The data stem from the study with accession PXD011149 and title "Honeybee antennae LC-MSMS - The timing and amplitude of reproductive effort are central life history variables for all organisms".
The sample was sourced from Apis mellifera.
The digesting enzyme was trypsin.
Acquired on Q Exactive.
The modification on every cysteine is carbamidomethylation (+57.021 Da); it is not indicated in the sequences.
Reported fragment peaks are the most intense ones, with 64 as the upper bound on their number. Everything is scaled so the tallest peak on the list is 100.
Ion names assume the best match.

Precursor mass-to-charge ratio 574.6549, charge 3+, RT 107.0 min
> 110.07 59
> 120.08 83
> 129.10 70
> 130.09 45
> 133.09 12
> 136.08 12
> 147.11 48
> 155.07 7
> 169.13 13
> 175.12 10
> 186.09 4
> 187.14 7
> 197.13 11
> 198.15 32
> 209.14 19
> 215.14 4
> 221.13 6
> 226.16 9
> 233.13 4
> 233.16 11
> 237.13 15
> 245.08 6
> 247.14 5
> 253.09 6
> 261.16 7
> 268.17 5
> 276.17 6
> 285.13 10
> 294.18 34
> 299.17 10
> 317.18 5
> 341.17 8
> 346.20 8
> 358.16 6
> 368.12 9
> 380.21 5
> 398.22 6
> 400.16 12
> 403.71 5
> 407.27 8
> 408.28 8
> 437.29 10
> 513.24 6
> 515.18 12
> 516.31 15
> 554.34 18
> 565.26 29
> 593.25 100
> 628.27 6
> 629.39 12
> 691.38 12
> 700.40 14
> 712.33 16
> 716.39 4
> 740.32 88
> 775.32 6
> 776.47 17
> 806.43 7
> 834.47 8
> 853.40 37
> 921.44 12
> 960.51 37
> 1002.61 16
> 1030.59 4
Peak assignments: 147.11 y1 +K, 516.31 y5, 629.39 y6 +I, 776.47 y7 +F, 247.14 b2 +VF, 129.10 y1-H2O, 130.09 y1-NH3, 120.08 imm(F)
Call: VFTLDELQFIANLAK
Confidence in the match: 0.90
Elemental formula: C81H128N18O23 | Precursor error: +1.7 ppm | Share of listed intensity explained: 26% | Bonds covered: 5 of 14 | Protein match: Kynurenine--oxoglutarate transaminase 3-like (LOC724811, A0A7M7L3I9) | Neutral mass: 1720.943 Da | Stretches of unproven order: V1-F2, T3-Q8, A11-A14